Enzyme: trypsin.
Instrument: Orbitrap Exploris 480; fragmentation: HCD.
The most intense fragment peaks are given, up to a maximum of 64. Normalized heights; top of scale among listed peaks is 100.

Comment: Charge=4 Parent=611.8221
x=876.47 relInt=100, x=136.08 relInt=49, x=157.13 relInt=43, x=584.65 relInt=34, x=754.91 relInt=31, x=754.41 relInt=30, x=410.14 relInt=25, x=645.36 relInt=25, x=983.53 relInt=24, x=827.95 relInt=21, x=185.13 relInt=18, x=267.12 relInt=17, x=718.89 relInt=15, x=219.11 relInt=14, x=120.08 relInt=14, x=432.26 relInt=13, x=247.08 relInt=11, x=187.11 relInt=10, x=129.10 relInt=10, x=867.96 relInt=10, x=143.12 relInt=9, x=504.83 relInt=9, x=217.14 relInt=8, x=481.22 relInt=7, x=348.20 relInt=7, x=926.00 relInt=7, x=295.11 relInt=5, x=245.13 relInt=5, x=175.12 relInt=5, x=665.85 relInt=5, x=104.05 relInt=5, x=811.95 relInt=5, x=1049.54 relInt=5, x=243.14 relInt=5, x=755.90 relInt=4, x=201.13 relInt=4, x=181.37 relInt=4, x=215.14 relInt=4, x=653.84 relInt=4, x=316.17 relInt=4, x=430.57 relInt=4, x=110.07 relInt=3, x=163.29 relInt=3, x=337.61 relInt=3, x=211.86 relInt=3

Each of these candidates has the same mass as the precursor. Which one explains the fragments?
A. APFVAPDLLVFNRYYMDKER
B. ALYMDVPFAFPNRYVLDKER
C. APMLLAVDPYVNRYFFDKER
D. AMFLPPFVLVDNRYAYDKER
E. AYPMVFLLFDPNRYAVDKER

Chosen: B (ALYMDVPFAFPNRYVLDKER).

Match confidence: 0.99
Fragment annotation:
m/z 175.12: y1+
m/z 432.26: y3+
m/z 645.36: y10++
m/z 430.57: y10+++
m/z 718.89: y11++
m/z 754.41: y12++
m/z 827.95: y13++
m/z 876.47: y14++
m/z 584.65: y14+++
m/z 926.00: y15++
m/z 983.53: y16++
m/z 185.13: b2+
m/z 348.20: b3+
m/z 867.96: y14-NH3++
m/z 157.13: a2+
m/z 217.14: internal PF-CO
m/z 219.11: internal FA
m/z 245.13: internal PF
m/z 247.08: internal MD
m/z 267.12: internal YM-CO
m/z 295.11: internal YM
m/z 316.17: internal PFA
m/z 410.14: internal YMD
m/z 104.05: immonium M
m/z 120.08: immonium F
m/z 136.08: immonium Y
m/z 754.91: y12++ 13C